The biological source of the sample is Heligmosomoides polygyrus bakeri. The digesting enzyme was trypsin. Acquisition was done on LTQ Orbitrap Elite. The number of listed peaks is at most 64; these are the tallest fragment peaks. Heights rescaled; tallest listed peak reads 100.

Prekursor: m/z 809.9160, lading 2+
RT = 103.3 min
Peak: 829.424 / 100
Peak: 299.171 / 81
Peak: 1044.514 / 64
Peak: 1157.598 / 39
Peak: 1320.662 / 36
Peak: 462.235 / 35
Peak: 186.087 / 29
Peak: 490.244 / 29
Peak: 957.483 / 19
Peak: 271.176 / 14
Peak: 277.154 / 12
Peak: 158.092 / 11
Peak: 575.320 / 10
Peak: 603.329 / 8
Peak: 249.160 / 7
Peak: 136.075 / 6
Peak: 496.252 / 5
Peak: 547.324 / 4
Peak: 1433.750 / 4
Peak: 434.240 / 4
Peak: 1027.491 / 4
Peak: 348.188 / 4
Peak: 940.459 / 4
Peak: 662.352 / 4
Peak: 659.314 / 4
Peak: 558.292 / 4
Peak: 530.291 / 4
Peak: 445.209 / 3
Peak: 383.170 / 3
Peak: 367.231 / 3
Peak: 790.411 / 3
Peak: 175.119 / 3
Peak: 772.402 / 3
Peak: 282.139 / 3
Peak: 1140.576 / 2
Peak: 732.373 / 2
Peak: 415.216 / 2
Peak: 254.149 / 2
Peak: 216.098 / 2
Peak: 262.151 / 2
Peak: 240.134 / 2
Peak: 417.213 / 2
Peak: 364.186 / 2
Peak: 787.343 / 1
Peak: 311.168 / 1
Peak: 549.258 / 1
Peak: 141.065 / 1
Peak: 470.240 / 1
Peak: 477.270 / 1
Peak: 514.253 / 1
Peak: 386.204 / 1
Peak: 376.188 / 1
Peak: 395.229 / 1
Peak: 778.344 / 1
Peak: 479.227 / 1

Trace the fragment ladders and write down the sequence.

Since the precursor at m/z 809.9160 has charge 2+, its neutral mass is 1617.817 Da.

The y series goes from the C-terminus, and its starting value is water plus a proton (19.018):
y1 175.119: +156.101 = R
y2 262.151: +87.032 = S
y4 490.244: +228.093 = a gap that may be D + L/I, or E + V, or M + P, or N + N (this step gives no order)
y5 603.329: +113.085 = L/I
y6 732.373: +129.044 = E
y7 829.424: +97.051 = P
y8 957.483: +128.059 = Q
y9 1044.514: +87.031 = S
y10 1157.598: +113.084 = L/I
y11 1320.662: +163.064 = Y
y12 1433.750: +113.088 = L/I
Mass difference, last y ion to MH+: 185.07 = a gap that may be A + N, or G + Q (this step gives no order)

b series, N-terminal residue first, counted from a proton (1.007):
b2 186.087: +185.080 = a gap that may be A + N, or G + Q (this step gives no order)
b3 299.171: +113.084 = L/I
b4 462.235: +163.064 = Y
b5 575.320: +113.085 = L/I
b6 662.352: +87.032 = S
b7 790.411: +128.059 = Q

From these steps alone: [185.080]LYLSQPEL[228.093]SR. Any L could be I.

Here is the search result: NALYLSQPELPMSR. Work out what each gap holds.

The gap of 185.080 is NA, calculated 185.080.
The gap of 228.093 is PM, calculated 228.093.
Whole peptide: calculated 1617.818 Da, measured 1617.817.

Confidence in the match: 99%
Matched peaks:
136.075,imm. Y
158.092,a2+
175.119,y1+
186.087,b2+
216.098,internal SQ
249.160,internal LY-CO
262.151,y2+
271.176,a3+
277.154,internal LY
299.171,b3+
364.186,internal YLS
415.216,y7++
434.240,a4+
445.209,b4-NH3+
462.235,b4+
470.240,y8-H2O++
477.270,internal LYLS
490.244,y4+
514.253,y9-NH3++
547.324,a5+
558.292,b5-NH3+
575.320,b5+
603.329,y5+
662.352,b6+
732.373,y6+
772.402,b7-H2O+
790.411,b7+
829.424,y7+
940.459,y8-NH3+
957.483,y8+
1027.491,y9-NH3+
1044.514,y9+
1140.576,y10-NH3+
1157.598,y10+
1320.662,y11+
1433.750,y12+